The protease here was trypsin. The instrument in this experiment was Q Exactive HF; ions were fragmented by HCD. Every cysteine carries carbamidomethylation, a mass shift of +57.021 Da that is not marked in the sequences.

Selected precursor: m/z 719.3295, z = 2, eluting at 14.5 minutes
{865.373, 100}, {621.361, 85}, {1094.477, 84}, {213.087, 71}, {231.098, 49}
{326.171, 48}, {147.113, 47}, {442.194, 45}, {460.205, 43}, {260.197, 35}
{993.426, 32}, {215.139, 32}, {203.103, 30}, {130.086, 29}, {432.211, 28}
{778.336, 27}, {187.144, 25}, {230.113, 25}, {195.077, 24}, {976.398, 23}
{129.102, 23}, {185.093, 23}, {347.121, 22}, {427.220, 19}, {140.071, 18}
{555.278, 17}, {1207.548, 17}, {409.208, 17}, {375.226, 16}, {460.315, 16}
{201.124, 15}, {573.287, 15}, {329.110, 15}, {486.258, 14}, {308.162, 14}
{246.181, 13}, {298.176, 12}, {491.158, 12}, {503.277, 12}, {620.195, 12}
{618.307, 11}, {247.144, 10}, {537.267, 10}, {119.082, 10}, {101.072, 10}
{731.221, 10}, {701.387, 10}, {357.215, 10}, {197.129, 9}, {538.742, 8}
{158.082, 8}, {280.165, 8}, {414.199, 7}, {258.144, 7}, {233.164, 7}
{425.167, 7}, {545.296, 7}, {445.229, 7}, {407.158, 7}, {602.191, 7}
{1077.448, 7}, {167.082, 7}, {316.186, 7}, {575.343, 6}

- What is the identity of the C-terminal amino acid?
  Lysine, written K.

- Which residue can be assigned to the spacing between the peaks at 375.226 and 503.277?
  Observed difference: 128.051. Matching residue: glutamine (Q). Residue mass: 128.059.

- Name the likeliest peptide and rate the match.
  1. ETITQSCDQEVK: confident

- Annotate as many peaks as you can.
  101.072 [imm Q], 129.102 [y1-H2O], 130.086 [y1-NH3], 147.113 [y1], 187.144 [TI-CO internal], 197.129 [TI-H2O internal], 203.103 [a2], 213.087 [b2-H2O], 215.139 [TI internal], 230.113 [TQ internal], 231.098 [b2], 246.181 [y2], 316.186 [a3], 326.171 [b3-H2O], 357.215 [y3-H2O], 375.226 [y3], 427.220 [b4-H2O], 445.229 [b4], 486.258 [y4-NH3], 491.158 [QSCD internal], 503.277 [y4], 538.742 [y9-H2O(2+)], 545.296 [a5], 555.278 [b5-H2O], 573.287 [b5], 618.307 [y5], 778.336 [y6], 865.373 [y7], 976.398 [y8-NH3], 993.426 [y8], 1077.448 [y9-NH3], 1094.477 [y9], 1207.548 [y10]

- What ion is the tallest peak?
  It is y7 at m/z 865.373: the last 7 residues (SCDQEVK), charge 1+.

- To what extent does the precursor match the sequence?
  Calc. m/z 719.3299, error -0.6 ppm.